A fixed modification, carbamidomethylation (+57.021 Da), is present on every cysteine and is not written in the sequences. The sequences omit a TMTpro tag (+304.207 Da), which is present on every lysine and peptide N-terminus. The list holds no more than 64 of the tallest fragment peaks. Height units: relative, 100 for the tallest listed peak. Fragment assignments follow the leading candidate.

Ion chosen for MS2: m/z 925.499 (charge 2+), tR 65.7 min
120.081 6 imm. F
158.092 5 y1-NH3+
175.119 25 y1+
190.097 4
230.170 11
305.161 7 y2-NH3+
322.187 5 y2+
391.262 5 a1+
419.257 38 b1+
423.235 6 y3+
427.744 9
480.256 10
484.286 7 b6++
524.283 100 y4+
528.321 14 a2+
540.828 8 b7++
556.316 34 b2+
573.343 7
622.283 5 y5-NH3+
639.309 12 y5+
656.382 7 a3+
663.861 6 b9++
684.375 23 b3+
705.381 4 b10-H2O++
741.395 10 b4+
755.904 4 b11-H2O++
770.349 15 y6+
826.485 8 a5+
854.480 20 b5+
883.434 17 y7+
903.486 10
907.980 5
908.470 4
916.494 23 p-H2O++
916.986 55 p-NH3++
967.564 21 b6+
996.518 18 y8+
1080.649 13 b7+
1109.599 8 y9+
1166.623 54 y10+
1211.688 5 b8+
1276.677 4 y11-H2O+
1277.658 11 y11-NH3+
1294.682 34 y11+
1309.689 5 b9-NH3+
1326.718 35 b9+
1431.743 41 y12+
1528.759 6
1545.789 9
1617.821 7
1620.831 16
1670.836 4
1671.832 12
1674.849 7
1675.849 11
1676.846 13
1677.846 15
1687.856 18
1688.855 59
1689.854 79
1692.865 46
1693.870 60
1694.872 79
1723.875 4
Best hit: NHQGLLLMDTTFR
Confidence: near certain, 99%
Modified residues: only the fixed ones
Intensity explained: 59%
Backbone bonds with an ion: 12 of 12
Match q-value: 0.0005

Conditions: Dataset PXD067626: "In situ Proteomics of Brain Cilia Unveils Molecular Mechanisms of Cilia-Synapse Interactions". Source organism: Mus musculus. The proteins underwent trypsin digestion. For these spectra the fragmentation method was HCD.